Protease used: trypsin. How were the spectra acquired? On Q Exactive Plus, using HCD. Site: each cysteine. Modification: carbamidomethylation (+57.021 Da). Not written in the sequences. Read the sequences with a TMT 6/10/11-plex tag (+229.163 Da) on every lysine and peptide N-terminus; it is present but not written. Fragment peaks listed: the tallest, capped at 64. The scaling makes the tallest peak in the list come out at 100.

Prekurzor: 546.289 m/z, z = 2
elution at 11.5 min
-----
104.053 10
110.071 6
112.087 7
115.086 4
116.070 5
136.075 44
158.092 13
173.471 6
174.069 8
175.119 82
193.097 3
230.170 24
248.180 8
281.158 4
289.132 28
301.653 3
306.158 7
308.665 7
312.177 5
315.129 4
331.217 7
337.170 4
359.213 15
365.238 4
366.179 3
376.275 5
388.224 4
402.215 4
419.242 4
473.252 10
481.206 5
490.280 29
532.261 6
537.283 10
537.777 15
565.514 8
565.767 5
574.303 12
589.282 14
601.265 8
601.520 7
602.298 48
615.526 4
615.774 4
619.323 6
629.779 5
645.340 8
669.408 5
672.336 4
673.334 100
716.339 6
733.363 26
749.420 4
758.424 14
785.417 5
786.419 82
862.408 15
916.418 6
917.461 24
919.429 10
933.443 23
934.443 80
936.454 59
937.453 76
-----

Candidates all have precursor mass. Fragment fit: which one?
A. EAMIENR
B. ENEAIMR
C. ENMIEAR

(B)
Matched b and y ions per candidate: 4 for A, 12 for B and 6 for C.

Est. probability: 0.99
What each peak is:
imm. M	104.05
imm. R-NH3	112.09
y1-NH3	158.09
y1	175.12
cleaved tag	230.17
y2-NH3	289.13
y5-NH3++	301.65
y2	306.16
internal NEA	315.13
a1	331.22
b1	359.21
y3-NH3	402.22
y3	419.24
b2	473.25
y4	490.28
prec-H2O++	537.28
prec-NH3++	537.78
a3	574.30
b3	602.30
y5	619.32
a4	645.34
b4	673.33
y6-NH3	716.34
y6	733.36
a5	758.42
b5	786.42
b6	917.46